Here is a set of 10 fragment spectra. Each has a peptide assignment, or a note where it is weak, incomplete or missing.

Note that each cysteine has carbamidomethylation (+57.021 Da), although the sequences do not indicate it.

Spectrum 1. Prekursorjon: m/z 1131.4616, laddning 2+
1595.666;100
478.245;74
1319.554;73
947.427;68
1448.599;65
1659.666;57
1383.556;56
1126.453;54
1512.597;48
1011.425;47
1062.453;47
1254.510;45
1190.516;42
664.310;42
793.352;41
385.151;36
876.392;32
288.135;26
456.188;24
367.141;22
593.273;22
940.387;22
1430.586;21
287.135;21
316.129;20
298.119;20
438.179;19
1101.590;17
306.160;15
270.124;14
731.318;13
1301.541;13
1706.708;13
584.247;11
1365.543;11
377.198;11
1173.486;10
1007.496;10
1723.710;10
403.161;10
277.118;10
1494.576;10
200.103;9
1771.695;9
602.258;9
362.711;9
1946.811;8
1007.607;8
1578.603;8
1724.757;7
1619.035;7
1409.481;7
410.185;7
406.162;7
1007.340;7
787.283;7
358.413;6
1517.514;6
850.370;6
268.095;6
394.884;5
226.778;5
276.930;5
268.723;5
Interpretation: EWSAQFEEQDAM(+15.99)EADTAMR via the M+1 peak, 99%
Elemental formula: C93H137N25O37S2; Order not shown by the fragments: E1-W2, A4-Q5, M18-R19
Annotated peaks: 306.160 [y2+], 377.198 [y3+], 478.245 [y4+], 593.273 [y5+], 664.310 [y6+], 793.352 [y7+], 940.387 [y8+], 1011.425 [y9+], 1126.453 [y10+], 1254.510 [y11+], 1383.556 [y12+], 1512.597 [y13+], 1659.666 [y14+], 316.129 [b2+], 403.161 [b3+], 602.258 [b5+], 876.392 [y8-CH4SO+], 947.427 [y9-CH4SO+], 1062.453 [y10-CH4SO+], 1190.516 [y11-CH4SO+], 1319.554 [y12-CH4SO+], 1365.543 [y12-H2O+], 1448.599 [y13-CH4SO+], 1494.576 [y13-H2O+], 1595.666 [y14-CH4SO+], 298.119 [b2-H2O+], 385.151 [b3-H2O+], 456.188 [b4-H2O+], 584.247 [b5-H2O+], 731.318 [b6-H2O+], 288.135 [a2+], 200.103 [int(AQ)], 277.118 [int(FE)], 287.135 [int(SAQ)], 406.162 [int(FEE)]

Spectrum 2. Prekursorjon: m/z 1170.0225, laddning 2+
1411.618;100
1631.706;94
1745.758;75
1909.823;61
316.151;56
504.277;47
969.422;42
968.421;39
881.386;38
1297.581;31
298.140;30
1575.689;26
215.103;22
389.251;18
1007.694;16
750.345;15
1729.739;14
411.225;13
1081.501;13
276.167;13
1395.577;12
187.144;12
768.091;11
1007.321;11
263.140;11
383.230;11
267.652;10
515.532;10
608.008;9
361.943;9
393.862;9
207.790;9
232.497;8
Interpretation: VDTIYNGYNESLSMMDDLTR via the M+2 peak, 95%
Elemental formula: C98H153N25O37S2; Order not shown by the fragments: V1-D2, I4-Y5, G7-Y8, E10-S11, M15-D16, T19-R20
Annotated peaks: 276.167 [y2+], 389.251 [y3+], 504.277 [y4+], 750.345 [y6+], 881.386 [y7+], 968.421 [y8+], 1081.501 [y9+], 1297.581 [y11+], 1411.618 [y12+], 1631.706 [y14+], 1745.758 [y15+], 215.103 [b2+], 316.151 [b3+], 298.140 [b3-H2O+], 411.225 [b4-H2O+], 969.422 [y8+ isotope]

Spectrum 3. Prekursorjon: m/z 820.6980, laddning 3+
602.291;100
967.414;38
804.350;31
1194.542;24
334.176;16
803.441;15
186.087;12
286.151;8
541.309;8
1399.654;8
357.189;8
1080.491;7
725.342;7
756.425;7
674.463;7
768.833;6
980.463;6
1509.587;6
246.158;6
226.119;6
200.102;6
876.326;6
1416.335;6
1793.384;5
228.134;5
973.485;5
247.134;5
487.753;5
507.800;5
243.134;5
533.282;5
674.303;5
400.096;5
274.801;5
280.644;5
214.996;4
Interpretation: NASSSNNMSVSSVNLYSDPENSR via the M+1 peak, 90%
Elemental formula: C97H155N31O42S; Order not shown by the fragments: N1-A2, S3-V13, S17-D18, P19-R23
Annotated peaks: 602.291 [y5+], 804.350 [y7+], 967.414 [y8+], 1080.491 [y9+], 1194.542 [y10+], 186.087 [b2+], 725.342 [y13-H2O++], 228.134 [int(NL)]

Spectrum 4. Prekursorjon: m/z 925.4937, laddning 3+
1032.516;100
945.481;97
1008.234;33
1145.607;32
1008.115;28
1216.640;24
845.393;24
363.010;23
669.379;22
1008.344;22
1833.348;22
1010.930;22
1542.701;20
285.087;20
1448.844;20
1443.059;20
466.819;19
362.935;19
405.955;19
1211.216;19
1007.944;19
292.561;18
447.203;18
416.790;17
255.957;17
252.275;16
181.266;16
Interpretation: QLGLIENPYILTMAALSPYSYFIR via the M+1 peak, 60%; alternatively something else, 40%
Annotated peaks: 945.481 [y7+], 1032.516 [y8+], 1145.607 [y9+], 1216.640 [y10+]

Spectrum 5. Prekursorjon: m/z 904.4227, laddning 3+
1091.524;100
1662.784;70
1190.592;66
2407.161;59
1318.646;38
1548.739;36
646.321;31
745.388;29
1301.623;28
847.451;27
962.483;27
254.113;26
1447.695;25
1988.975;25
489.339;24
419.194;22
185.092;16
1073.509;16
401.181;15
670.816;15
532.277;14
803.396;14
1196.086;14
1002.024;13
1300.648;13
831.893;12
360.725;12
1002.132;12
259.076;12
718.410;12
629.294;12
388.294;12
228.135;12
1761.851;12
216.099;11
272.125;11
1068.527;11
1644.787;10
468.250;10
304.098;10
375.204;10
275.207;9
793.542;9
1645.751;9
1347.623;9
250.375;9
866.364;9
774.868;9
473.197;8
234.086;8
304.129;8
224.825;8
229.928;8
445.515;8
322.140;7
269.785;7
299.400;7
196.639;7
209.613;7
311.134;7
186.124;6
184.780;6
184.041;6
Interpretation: DGMPSSFLNVNTEQVEDENDTLKK via the M+1 peak, 99%
Elemental formula: C113H180N30O45S; Order not shown by the fragments: D1-M3, P4-S6, L8-N9, N19-D20
Annotated peaks: 275.207 [y2+], 388.294 [y3+], 489.339 [y4+], 718.410 [y6+], 847.451 [y7+], 962.483 [y8+], 1091.524 [y9+], 1190.592 [y10+], 1318.646 [y11+], 1447.695 [y12+], 1548.739 [y13+], 774.868 [y13++], 1662.784 [y14+], 831.893 [y14++], 1761.851 [y15+], 1988.975 [y17+], 1068.527 [y18++], 2407.161 [y21+], 304.098 [b3+], 1073.509 [y9-H2O+], 1300.648 [y11-H2O+], 1301.623 [y11-NH3+], 1644.787 [y14-H2O+], 1645.751 [y14-NH3+], 185.092 [int(PS)], 216.099 [int(NT)], 228.135 [int(LN)], 254.113 [int(PSS-H2O)], 272.125 [int(PSS)], 304.129 [int(SSF-H2O)], 322.140 [int(SSF)], 375.204 [int(FLN)], 419.194 [int(PSSF)], 473.197 [int(NTEQ)], 532.277 [int(PSSFL)], 646.321 [int(PSSFLN)]

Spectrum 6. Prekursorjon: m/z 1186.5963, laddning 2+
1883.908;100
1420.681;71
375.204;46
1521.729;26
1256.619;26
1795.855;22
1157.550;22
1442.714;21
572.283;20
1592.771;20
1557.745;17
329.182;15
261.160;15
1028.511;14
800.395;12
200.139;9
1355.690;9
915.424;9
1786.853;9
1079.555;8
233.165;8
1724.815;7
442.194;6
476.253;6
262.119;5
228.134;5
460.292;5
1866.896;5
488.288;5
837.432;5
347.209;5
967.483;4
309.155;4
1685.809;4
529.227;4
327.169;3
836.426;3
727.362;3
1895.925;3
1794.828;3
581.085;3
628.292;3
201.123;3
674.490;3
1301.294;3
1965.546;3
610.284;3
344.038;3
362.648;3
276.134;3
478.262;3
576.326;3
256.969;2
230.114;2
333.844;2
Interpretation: IFNIPTQDSVVEIDLDYSFR via the M+1 peak, 99%
Elemental formula: C108H163N25O35; Order not shown by the fragments: I1-F2, L15-D16, Y17-R20
Annotated peaks: 572.283 [y4+], 800.395 [y6+], 915.424 [y7+], 1028.511 [y8+], 1157.550 [y9+], 1256.619 [y10+], 1355.690 [y11+], 1442.714 [y12+], 1557.745 [y13+], 1685.809 [y14+], 1786.853 [y15+], 1883.908 [y16+], 261.160 [b2+], 375.204 [b3+], 488.288 [b4+], 1866.896 [y16-NH3+], 233.165 [a2+], 347.209 [a3+], 460.292 [a4+], 200.139 [int(NI-CO)], 228.134 [int(NI)], 230.114 [int(TQ)], 262.119 [int(FN)], 309.155 [int(PTQ-H2O)], 327.169 [int(PTQ)], 442.194 [int(PTQD)], 529.227 [int(PTQDS)], 628.292 [int(PTQDSV)]

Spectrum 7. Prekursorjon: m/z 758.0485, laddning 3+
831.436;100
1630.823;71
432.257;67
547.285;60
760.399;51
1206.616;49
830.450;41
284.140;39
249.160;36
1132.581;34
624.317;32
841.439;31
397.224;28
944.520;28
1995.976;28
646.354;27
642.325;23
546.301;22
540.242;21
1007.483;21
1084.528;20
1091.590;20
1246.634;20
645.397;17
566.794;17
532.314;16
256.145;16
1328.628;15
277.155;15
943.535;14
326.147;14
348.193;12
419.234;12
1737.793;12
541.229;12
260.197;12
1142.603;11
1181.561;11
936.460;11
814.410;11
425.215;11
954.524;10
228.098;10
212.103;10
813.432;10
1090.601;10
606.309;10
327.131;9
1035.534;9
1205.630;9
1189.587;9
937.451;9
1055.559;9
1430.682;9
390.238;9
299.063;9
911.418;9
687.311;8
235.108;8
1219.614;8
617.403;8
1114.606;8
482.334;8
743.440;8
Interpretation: SSAPWLPNNVDFIANVN(+0.98)GISR, 90%
Elemental formula: C101H154N28O32; Order not shown by the fragments: S1-L6, P7-V10, G18-R21
Annotated peaks: 432.257 [y4+], 547.285 [y5+], 646.354 [y6+], 760.399 [y7+], 831.436 [y8+], 944.520 [y9+], 1091.590 [y10+], 546.301 [y10++], 1206.616 [y11+], 1630.823 [y15+], 642.325 [b6+], 1181.561 [b11+], 1328.628 [b12+], 813.432 [y8-H2O+], 814.410 [y8-NH3+], 1189.587 [y11-NH3+], 228.098 [b3-H2O+], 624.317 [b6-H2O+], 212.103 [int(PN)], 256.145 [int(PW-CO)], 284.140 [int(PW)], 326.147 [int(PNN)], 397.224 [int(PWL)], 425.215 [int(PNNV)], 540.242 [int(PNNVD)], 687.311 [int(PNNVDF)]

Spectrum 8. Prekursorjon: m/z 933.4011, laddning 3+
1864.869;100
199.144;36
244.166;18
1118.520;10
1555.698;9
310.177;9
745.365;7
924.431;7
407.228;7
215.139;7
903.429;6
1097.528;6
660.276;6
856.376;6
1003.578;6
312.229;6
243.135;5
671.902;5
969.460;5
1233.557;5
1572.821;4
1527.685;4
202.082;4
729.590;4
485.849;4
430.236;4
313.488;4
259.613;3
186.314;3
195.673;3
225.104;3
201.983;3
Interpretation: VVIESNNSDDESM(+15.99)QDTNGTSNHYPK via the M+1 peak, 90%
Elemental formula: C112H173N33O49S; Order not shown by the fragments: E4-Q14, T16-N17, G18-T19, S20-H22, P24-K25
Annotated peaks: 244.166 [y2+], 407.228 [y3+], 745.365 [y6+], 903.429 [y8+], 1118.520 [y10+], 1233.557 [y11+], 199.144 [b2+], 312.229 [b3+]

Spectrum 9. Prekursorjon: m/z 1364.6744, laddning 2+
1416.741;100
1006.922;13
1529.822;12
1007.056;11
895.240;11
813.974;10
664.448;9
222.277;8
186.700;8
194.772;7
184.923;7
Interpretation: SFLYDTNDLEIPFPEELESTVLR via the M+1 peak, 60%; alternatively something else, 40%
Annotated peaks: 1416.741 [y12+], 1529.822 [y13+]

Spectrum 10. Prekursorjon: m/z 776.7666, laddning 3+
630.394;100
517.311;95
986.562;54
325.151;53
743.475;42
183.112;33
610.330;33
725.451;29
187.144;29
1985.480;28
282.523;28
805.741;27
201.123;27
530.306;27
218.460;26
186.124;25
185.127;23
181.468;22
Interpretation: TLLELQSQLDSLNEILGTIAR via the M+1 peak, 60%; alternatively something else, 40%
Annotated peaks: 517.311 [y5+], 630.394 [y6+], 743.475 [y7+], 986.562 [y9+], 187.144 [a2+], 183.112 [int(SL-H2O)], 185.127 [int(IA)], 201.123 [int(SL)]

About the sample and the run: This one is from Saccharomyces cerevisiae. The enzyme used for digestion was trypsin. Run on Orbitrap Fusion Lumos. Processing: isotope clusters collapsed and converted to charge 1; other peaks left as measured.